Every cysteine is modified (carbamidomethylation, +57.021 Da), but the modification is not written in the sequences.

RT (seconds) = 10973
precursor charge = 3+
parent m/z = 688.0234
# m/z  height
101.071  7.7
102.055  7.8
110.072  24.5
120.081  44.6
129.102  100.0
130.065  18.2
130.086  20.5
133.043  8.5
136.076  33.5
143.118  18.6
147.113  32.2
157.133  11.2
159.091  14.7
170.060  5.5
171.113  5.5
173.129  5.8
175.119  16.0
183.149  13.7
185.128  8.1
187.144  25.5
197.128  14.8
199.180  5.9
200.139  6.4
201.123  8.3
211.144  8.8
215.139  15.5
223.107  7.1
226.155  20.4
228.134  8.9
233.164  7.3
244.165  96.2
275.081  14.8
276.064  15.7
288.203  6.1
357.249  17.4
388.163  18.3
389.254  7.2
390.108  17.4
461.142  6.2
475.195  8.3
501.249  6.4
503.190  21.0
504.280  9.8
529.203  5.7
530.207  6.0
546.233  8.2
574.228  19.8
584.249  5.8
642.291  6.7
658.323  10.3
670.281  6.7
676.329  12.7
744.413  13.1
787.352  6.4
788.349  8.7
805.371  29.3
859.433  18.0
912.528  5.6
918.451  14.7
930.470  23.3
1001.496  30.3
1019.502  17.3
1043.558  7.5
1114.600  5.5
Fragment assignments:
- imm(E), 102.055
- imm(F), 120.081
- y1-H2O, 129.102
- y1-NH3, 130.086
- imm(C(cam)), 133.043
- y1, 147.113
- internal LA-CO, 157.133
- internal LP-CO, 183.149
- internal LA, 185.128
- internal LT-CO, 187.144
- internal LT-H2O, 197.128
- internal NL-CO, 200.139
- internal LP, 211.144
- internal LT, 215.139
- y2-H2O, 226.155
- internal NL, 228.134
- y2, 244.165
- internal CN, 275.081
- internal DC, 276.064
- y3, 357.249
- internal CNL, 388.163
- b3, 389.254
- internal DCN, 390.108
- internal ADCN, 461.142
- b9-H2O 2+, 501.249
- internal DCNL, 503.190
- b4, 504.280
- b6-H2O, 658.323
- b6, 676.329
- y6, 744.413
- b7-NH3, 788.349
- b7, 805.371
- y7, 859.433
- b8, 918.451
- y8, 930.470
- b9-H2O, 1001.496
- b9, 1019.502
- y9, 1043.558
ID: KFLDGN(deam)ELTLADCNLLPK [60%]; else KFLDGDELTLADCNLLPK [40%]
Another sequence also explains some of the peaks.
Neutral mass: 2061.048 Da

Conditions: Sample species: Homo sapiens. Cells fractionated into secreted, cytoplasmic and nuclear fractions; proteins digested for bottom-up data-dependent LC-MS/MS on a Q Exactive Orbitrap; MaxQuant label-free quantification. Sample details: material: primary fibroblasts; treatment: untreated control; extract: cytoplasmic fraction; method: LC-MS/MS data-dependent, Q Exactive, label-free. Peptides were produced with trypsin as the protease. MS2 fragmentation method: HCD.